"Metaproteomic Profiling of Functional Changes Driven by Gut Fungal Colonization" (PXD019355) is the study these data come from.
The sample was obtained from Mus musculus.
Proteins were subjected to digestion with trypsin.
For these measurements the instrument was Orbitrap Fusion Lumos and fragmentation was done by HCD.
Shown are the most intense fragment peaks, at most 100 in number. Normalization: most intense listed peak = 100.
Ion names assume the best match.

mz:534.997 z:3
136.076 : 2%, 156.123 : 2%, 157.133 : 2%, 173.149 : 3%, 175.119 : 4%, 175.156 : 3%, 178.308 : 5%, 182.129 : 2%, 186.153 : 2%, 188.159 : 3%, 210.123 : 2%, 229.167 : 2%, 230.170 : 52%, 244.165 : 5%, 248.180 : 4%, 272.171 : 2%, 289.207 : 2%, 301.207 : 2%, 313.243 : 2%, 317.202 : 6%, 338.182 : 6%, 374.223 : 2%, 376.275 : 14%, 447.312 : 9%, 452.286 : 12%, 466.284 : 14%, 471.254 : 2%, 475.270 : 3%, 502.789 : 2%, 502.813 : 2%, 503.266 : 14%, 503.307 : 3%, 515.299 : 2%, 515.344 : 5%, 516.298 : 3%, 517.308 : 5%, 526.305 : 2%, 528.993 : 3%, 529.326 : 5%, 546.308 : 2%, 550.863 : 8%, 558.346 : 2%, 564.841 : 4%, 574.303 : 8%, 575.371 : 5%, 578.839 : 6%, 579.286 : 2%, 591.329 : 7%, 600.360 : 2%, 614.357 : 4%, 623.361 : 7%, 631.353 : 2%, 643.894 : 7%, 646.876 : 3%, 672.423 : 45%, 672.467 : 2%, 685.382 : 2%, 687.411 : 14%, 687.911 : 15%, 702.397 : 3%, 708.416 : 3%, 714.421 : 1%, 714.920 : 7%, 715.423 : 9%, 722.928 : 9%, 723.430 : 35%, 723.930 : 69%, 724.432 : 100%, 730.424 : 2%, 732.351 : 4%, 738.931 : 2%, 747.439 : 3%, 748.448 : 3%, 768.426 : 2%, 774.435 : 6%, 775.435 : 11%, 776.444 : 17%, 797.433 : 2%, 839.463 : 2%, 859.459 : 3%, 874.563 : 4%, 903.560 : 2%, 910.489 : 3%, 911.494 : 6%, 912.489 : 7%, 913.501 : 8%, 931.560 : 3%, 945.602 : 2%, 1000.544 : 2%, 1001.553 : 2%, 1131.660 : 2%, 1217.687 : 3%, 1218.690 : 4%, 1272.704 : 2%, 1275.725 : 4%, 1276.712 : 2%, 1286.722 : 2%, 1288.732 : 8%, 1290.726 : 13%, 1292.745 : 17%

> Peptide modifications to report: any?
Yes. To report: a TMT 6/10/11-plex tag on the N-terminus, a TMT 6/10/11-plex tag on K5 and a TMT 6/10/11-plex tag on K9.

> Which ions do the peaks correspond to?
tag ion = 230.170, a1 = 289.207, b1 = 317.202, b2 = 374.223, y1 = 376.275, y2 = 447.312, b5++ = 466.284, a3 = 475.270, b3 = 503.266, y5++ = 515.344, precursor-H2O+++ = 528.993, precursor-NH3+++ = 529.326, a4 = 546.308, y6++ = 550.863, y3-NH3 = 558.346, b4 = 574.303, y3 = 575.371, b7++ = 578.839, b8++ = 614.357, y8++ = 643.894, y4 = 672.423, a5 = 903.560, b5 = 931.560

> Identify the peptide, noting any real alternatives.
(+229.16)-SGEAK(+229.16)PQAK(+229.16)
ID confidence: 99%